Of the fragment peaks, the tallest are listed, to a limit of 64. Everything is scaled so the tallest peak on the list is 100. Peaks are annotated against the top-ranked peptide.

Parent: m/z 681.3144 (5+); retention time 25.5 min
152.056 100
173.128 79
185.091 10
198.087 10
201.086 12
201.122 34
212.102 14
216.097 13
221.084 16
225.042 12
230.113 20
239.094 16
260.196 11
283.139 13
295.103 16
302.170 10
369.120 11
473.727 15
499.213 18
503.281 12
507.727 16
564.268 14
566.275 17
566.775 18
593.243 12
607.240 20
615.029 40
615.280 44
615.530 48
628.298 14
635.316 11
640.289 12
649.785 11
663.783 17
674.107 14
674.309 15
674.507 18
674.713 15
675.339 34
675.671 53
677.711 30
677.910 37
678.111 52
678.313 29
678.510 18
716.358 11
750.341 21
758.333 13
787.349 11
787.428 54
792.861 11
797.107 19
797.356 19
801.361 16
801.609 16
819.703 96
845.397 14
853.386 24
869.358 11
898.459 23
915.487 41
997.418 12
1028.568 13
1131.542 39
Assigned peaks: a2 (173.13); b2 (201.12); internal PNA (283.14); b3 (302.17); y10++ (566.28); y10++ iso1 (566.78); y5 (635.32); parent-H2O^5 (677.71); parent-NH3^5 (677.91); parent-NH3^5 iso1 (678.11); parent-NH3^5 iso2 (678.31); parent-NH3^5 iso3 (678.51); b7 (716.36); y6 (750.34); y21+++ (787.35); y22+++ (819.70); b8 (845.40); y23+++ (853.39); y10 (1131.54)
Leading candidate: SLTQSQAETPSGDMHQHEGHIPNAVDSC(cam)LQK
Confidence: 0.90
Modified residues: carbamidomethylation on C28
Formula: C139H220N44O52S2
Monoisotopic mass: 3401.5365 Da
Precursor mass error: -0.2 ppm
Intensity explained: 37%
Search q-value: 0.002
Peptide ends: one end was not made by the enzyme
Stretches of unproven order: S1-L2, Q4-A7, S11-I21, P22-V25, S27-K31

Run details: Proteins were cut into peptides with trypsin. For these spectra the fragmentation method was HCD.